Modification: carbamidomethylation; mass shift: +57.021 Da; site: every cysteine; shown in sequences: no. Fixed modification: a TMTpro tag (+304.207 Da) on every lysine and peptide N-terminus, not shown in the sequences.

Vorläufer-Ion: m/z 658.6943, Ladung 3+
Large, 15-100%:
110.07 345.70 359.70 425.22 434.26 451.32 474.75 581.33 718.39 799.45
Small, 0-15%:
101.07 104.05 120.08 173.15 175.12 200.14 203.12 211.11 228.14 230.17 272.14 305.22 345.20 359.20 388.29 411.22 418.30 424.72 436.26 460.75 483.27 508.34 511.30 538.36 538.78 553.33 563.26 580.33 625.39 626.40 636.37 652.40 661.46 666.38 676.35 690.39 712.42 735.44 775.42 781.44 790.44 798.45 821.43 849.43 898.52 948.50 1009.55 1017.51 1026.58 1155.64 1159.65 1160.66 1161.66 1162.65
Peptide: EFHMVQVSSSSK
Match confidence: confident, 99%
Calculated mass: 1973.0537 Da; Protein match: Trafficking protein particle complex 8 (Trappc8, A0A286YCX6); Residues: 1119-1130; Residues whose order the peaks leave open: none
Assignments: [(451.32, "y_1"), (538.36, "y_2"), (625.39, "y_3"), (712.42, "y_4"), (799.45, "y_5"), (898.52, "y_6"), (1026.58, "y_7"), (434.26, "b_1"), (581.33, "b_2"), (718.39, "b_3"), (359.70, "b_3(2+)"), (849.43, "b_4"), (425.22, "b_4(2+)"), (948.50, "b_5"), (474.75, "b_5(2+)"), (538.78, "b_6(2+)"), (781.44, "y_5-H2O"), (1009.55, "y_7-NH3"), (553.33, "a_2"), (690.39, "a_3"), (821.43, "a_4"), (200.14, "int. VQ-CO"), (228.14, "int. VQ"), (101.07, "imm(Q)"), (104.05, "imm(M)"), (110.07, "imm(H)"), (120.08, "imm(F)"), (305.22, "whole tag")]

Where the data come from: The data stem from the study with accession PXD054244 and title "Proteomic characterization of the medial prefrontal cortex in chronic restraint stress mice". The biological material was derived from Mus musculus. The digesting enzyme was trypsin. Measured on Orbitrap Fusion Lumos.